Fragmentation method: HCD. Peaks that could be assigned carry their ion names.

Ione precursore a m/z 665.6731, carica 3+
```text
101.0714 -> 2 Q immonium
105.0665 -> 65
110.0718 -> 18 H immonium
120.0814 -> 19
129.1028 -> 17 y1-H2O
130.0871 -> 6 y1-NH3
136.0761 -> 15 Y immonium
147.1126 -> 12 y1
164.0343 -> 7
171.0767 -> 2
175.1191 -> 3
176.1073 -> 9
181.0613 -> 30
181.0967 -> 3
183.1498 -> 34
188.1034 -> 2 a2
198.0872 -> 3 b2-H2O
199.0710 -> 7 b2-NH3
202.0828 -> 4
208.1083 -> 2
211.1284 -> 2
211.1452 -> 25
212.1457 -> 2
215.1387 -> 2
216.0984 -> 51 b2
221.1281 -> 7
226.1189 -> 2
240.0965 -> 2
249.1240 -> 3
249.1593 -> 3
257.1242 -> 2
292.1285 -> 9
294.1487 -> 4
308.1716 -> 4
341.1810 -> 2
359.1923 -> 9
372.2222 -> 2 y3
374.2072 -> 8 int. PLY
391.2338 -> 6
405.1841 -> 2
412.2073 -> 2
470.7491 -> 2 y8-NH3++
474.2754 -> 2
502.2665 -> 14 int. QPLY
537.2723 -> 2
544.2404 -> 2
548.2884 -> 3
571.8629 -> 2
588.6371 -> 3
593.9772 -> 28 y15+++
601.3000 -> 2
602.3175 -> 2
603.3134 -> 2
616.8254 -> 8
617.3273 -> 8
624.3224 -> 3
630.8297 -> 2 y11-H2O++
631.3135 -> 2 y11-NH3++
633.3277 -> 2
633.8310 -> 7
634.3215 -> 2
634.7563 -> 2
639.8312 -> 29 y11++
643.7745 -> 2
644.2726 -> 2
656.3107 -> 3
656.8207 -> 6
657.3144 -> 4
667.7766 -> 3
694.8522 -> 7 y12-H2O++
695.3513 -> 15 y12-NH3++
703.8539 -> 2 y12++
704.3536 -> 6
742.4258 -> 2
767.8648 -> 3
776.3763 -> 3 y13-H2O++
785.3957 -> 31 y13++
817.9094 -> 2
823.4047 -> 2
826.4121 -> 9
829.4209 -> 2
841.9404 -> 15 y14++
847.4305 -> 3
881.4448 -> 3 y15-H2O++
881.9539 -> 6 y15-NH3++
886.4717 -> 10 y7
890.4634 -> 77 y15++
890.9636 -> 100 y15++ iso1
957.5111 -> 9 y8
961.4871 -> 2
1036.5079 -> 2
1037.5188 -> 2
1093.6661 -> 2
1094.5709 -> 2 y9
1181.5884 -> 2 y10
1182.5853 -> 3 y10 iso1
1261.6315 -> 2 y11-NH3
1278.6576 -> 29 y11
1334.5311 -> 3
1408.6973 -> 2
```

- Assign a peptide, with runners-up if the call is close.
  SQPLYQPSHATEQRPQK [confident]